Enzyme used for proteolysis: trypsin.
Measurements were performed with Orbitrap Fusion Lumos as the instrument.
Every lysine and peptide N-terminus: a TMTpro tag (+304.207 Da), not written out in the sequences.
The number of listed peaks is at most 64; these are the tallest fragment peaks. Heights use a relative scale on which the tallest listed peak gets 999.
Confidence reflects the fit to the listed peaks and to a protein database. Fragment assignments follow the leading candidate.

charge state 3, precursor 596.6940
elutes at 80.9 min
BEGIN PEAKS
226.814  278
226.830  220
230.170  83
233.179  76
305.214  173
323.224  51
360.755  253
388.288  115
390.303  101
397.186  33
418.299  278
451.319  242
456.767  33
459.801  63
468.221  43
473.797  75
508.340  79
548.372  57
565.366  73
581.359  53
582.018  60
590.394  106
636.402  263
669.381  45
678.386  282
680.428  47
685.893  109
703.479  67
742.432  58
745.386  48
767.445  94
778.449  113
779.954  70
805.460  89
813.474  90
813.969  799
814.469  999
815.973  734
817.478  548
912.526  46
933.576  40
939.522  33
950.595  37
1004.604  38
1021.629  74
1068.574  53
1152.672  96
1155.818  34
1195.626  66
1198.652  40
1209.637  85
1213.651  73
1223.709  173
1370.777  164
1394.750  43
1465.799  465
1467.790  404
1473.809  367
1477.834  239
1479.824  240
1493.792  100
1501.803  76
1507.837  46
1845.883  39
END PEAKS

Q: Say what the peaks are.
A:
- 305.214: cleaved tag
- 360.755: y3++
- 390.303: a1
- 418.299: b1
- 451.319: y1
- 565.366: b2
- 590.394: y2-NH3
- 636.402: b3
- 669.381: b9++
- 685.893: y9++
- 703.479: y3-NH3
- 767.445: b4
- 933.576: y5-NH3
- 939.522: b6
- 950.595: y5
- 1004.604: y6-NH3
- 1021.629: y6
- 1068.574: b7
- 1152.672: y7
- 1223.709: y8
- 1370.777: y9

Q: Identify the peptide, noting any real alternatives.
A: LFAMATELRK
Assignment confidence: 0.99
Other contenders: none in contention

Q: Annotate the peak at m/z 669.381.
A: m/z 669.381 corresponds to b9++, i.e. the first 9 residues (LFAMATELR), charge 2+.

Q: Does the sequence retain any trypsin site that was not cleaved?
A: 1, C-terminal to R9.